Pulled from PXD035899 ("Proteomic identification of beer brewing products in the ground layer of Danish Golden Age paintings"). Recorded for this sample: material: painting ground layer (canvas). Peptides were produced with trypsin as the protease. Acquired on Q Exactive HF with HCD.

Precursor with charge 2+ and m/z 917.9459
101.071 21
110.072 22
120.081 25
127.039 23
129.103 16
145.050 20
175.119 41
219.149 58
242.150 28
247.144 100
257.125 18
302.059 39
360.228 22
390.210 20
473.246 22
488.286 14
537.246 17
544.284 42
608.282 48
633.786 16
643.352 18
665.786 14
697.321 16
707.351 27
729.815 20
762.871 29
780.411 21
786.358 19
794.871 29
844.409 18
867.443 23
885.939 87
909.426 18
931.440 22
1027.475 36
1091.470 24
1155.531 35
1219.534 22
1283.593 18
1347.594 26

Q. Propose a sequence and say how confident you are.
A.
1. VFLQQQC(+57.02)SHVAM(+15.99)SQR	secure

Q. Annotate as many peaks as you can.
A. y1 (175.119), y3 (390.210), y4 (537.246), y5 (608.282), y6 (707.351), y7 (844.409), y8 (931.440), y9 (1091.470), y10 (1219.534), y11 (1347.594), y13 2+ (794.871), b2 (247.144), b3 (360.228), b4 (488.286), y4-CH4SO (473.246), y5-CH4SO (544.284), y6-CH4SO (643.352), y7-CH4SO (780.411), y8-CH4SO (867.443), y9-CH4SO (1027.475), y10-CH4SO (1155.531), y11-CH4SO (1283.593), y11-NH3 2+ (665.786), y12-NH3 2+ (729.815), y13-CH4SO 2+ (762.871), y13-NH3 2+ (786.358), a2 (219.149), p-CH4SO 2+ (885.939), p-NH3 2+ (909.426), internal LQ (242.150), internal QQ (257.125), immonium Q (101.071), immonium H (110.072), immonium F (120.081)

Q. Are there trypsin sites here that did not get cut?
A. No site was missed.